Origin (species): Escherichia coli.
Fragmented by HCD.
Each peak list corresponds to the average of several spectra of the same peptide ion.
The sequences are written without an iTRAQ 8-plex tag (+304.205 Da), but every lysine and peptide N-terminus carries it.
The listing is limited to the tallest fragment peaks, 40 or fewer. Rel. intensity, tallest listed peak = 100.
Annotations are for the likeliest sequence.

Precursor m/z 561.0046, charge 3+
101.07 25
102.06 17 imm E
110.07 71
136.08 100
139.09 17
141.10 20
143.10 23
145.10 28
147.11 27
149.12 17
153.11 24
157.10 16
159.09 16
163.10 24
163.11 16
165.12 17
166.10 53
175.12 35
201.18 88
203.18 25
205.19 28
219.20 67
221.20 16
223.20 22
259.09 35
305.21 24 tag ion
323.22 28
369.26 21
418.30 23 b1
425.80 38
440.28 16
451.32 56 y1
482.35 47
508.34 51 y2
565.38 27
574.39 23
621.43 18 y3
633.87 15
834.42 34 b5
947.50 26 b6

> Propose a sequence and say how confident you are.
LEDDGILIGK
Conf.: very strong, 99%

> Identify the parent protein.
DNA-binding transcriptional activator DecR (decR, P0ACJ5), residues 42 to 51.

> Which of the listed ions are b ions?
b1, b5 and b6.